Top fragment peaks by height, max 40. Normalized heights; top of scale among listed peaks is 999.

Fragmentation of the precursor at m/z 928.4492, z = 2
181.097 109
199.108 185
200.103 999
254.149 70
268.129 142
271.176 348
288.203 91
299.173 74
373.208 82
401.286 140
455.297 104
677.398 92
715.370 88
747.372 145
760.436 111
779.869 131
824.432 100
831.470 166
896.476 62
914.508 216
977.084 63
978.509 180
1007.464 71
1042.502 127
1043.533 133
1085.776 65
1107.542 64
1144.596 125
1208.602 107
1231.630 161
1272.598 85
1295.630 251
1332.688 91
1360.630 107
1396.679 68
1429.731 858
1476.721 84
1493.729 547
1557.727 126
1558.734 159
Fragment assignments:
288.20  y2
401.29  y3
677.40  y5
824.43  y6
1042.50  y8
1272.60  y10
1557.73  y13
200.10  b3
299.17  b4
271.18  y2-NH3
760.44  y6-CH4SO
831.47  y7-CH4SO
978.51  y8-CH4SO
1208.60  y10-CH4SO
1295.63  y11-CH4SO
1396.68  y12-CH4SO
1493.73  y13-CH4SO
1558.73  y13 M+1
Ranked matches:
1. AGAVPTSTEM[Oxidation]AM[Oxidation]FELLR (99%)
Formula: C79H130N20O27S2
Precursor mass error: -0.9 ppm
Backbone bonds with an ion: 8 of 16
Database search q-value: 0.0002
Protein: Hydrolase, isochorismatase family (CT1677, Q8KBV5)
Position in protein: 148-164
Taxon: Chlorobaculum tepidum
Residues whose order the peaks leave open: A1-A3, P5-S7, T8-E9, M10-A11, F13-E14, L16-R17

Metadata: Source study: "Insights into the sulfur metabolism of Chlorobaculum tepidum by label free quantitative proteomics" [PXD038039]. The sample under study is from Chlorobaculum tepidum TLS. Recorded for this sample: material: extracellular sulfur globules; time: 20 hours post incubation. The peptides come from proteins digested with trypsin. Acquired with HCD fragmentation.